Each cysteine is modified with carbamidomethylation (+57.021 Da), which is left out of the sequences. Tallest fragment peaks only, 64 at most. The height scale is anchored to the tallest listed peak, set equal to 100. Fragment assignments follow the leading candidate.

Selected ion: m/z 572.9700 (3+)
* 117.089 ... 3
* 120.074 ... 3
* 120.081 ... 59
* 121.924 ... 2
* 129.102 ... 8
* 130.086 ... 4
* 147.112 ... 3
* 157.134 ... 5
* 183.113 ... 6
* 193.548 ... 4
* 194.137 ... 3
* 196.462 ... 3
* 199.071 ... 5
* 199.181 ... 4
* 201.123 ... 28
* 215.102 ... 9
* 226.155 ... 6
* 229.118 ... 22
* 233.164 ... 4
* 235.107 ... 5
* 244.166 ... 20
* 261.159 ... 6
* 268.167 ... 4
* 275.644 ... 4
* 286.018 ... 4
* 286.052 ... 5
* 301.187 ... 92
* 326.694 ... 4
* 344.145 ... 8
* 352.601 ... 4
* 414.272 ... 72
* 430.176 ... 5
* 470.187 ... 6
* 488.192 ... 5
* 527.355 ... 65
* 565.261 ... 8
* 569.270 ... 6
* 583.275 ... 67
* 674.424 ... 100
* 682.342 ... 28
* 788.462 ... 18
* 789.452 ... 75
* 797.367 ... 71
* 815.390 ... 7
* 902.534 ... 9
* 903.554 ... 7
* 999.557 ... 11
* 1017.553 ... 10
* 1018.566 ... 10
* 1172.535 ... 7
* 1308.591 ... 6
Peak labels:
674.42: y6+
301.19: y3+
789.45: y7+
414.27: y4+
797.37: b7-H2O+
583.28: b5-H2O+
527.36: y5+
120.08: immonium F
201.12: DL-CO internal
682.34: b6-H2O+
229.12: DL internal
244.17: y2+
999.56: y9-H2O+
1017.55: y9+
902.53: y8+
215.10: VD internal
344.15: DLN[Deamidated] internal
129.10: y1-H2O+
1172.54: b10-H2O+
470.19: b4-H2O+
226.16: y2-H2O+
261.16: FL internal
268.17: IGP internal
233.16: FL-CO internal
130.09: y1-NH3+
147.11: y1+
Suggested sequence: EDDKIVDLN[Deamidated]FLIGPK
Match probability: 90%
Chemical formula: C78H125N17O26 | Monoisotopic mass: 1715.8982 Da | Cleavages seen: 9 of 14 | Protein match: General transcription and DNA repair factor IIH helicase/translocase subunit XPB (ERCC3, P19447) | Protein positions: 473-487 | Order not shown by the fragments: E1-V6

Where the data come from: This one is from Homo sapiens. Proteolysis was carried out with trypsin. Peptide fragmentation: HCD.